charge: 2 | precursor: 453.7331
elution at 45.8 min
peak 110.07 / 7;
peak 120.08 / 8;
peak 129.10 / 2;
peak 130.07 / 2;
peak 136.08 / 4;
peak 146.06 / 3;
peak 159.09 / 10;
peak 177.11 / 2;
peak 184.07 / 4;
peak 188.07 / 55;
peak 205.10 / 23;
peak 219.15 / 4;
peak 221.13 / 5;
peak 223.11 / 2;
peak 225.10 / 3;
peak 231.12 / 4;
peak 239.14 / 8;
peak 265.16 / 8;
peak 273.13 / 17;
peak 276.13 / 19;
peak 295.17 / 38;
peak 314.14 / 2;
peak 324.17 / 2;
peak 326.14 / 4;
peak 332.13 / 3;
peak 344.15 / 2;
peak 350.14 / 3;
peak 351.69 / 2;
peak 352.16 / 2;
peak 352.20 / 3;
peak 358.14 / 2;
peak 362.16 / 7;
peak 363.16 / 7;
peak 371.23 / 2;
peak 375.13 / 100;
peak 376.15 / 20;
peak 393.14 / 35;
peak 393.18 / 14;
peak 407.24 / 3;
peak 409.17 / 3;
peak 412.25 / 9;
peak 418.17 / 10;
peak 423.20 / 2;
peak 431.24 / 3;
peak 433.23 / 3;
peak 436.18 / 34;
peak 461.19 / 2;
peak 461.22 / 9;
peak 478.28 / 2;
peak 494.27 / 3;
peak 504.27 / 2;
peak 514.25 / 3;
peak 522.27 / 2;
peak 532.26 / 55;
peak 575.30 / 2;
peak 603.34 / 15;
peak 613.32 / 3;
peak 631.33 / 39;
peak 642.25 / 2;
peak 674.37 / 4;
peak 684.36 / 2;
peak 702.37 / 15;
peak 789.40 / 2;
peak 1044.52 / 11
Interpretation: HSHVAVAW [0.99]
Modifications: none; Calculated monoisotopic mass: 905.4508 Da; Precursor error: +0.9 ppm; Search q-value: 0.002; Observed mass: 905.452 Da
Assigned peaks: 205.10 (y1 +W) | 276.13 (y2 +A) | 225.10 (b2 +HS) | 362.16 (b3 +H) | 461.22 (b4 +V) | 231.12 (b4(2+)) | 532.26 (b5 +A) | 631.33 (b6 +V) | 702.37 (b7 +A) | 351.69 (b7(2+)) | 344.15 (b3-H2O) | 514.25 (b5-H2O) | 613.32 (b6-H2O) | 684.36 (b7-H2O) | 433.23 (a4) | 504.27 (a5) | 603.34 (a6) | 674.37 (a7) | 324.17 (int. SHV) | 407.24 (int. HVAV) | 110.07 (imm. H) | 159.09 (imm. W)

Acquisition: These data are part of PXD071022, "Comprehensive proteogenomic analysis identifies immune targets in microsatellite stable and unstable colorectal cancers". Derived from Homo sapiens. Keep in mind that nobody digested this sample with a protease before measuring it. The spectra were recorded on Orbitrap Ascend.